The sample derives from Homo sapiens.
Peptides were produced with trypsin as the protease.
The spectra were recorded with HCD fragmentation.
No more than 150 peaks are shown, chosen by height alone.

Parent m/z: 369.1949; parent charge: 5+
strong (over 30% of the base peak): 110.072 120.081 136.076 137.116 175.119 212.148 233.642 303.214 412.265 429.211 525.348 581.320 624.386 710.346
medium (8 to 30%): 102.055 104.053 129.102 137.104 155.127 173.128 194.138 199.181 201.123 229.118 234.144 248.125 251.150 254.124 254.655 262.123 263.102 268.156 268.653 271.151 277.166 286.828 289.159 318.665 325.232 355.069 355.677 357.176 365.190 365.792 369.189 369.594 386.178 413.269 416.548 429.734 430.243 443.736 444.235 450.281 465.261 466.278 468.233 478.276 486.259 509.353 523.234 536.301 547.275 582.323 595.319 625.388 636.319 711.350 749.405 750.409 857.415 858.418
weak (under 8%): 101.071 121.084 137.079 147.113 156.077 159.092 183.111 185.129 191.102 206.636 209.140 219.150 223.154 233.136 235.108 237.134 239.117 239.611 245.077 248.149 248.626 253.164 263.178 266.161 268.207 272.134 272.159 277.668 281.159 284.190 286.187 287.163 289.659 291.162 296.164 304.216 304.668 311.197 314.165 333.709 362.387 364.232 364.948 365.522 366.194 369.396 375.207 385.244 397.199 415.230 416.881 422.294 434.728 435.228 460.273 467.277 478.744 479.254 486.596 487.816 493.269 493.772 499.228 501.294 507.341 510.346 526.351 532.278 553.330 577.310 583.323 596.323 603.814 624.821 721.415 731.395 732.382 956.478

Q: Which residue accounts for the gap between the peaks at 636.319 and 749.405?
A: Subtraction gives 113.086, which matches the residue mass of leucine or isoleucine (L/I) (113.084).

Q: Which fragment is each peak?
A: 175.119: y1 +R, 303.214: y2 +K, 466.278: y3 +Y, 233.642: y3^2+, 595.319: y4 +E, 710.346: y5 +D, 355.677: y5^2+, 857.415: y6 +F, 429.211: y6^2+, 956.478: y7 +V, 478.744: y7^2+, 547.275: y8^2+ +H, 365.190: y8^3+, 603.814: y9^2+ +L, 486.259: y11^3+ +HL, 271.151: b2 +NR, 386.178: b3 +N(deam), 523.234: b4 +H, 262.123: b4^2+, 636.319: b5 +L, 318.665: b5^2+, 749.405: b6 +L, 375.207: b6^2+, 443.736: b7^2+ +H, 493.269: b8^2+ +V, 416.548: b10^3+ +FD, 286.187: y2-NH3, 577.310: y4-H2O, 289.159: y4-H2O^2+, 254.124: b2-NH3, 731.395: b6-H2O, 732.382: b6-NH3, 434.728: b7-H2O^2+, 721.415: a6, 365.792: precursor-NH3^5+, 209.140: internal HV-CO, 223.154: internal HL-CO, 235.108: internal FD-CO, 237.134: internal HV, 245.077: internal DE, 251.150: internal HL, 263.102: internal FD, 272.134: internal RN(deam), 364.232: internal HLL, 499.228: internal HVFD, 501.294: internal HLLH, 102.055: imm E, 110.072: imm H, 120.081: imm F, 136.076: imm Y, 121.084: imm F isotope, 137.079: imm Y isotope, 234.144: y3^2+ isotope, 289.659: y4-H2O^2+ isotope, 304.216: y2 isotope, 365.522: y8^3+ isotope, 416.881: b10^3+ isotope, 444.235: b7^2+ isotope, 467.277: y3 isotope, 486.596: y11^3+ isotope, 493.772: b8^2+ isotope, 596.323: y4 isotope, 711.350: y5 isotope, 750.409: b6 isotope, 858.418: y6 isotope

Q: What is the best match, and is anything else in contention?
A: NRN(deam)HLLHVFDEYKR, 90%; else N(deam)RNHLLHVFDEYKR, 10%

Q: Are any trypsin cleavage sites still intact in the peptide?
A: Missed cleavages: 2; C-terminal to R2 and K13.

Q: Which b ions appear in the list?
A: b2, b3, b4, b5, b6, b7, b8 and b10.

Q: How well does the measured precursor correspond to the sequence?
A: m/z calculated: 369.1939. Resulting error: +2.6 ppm.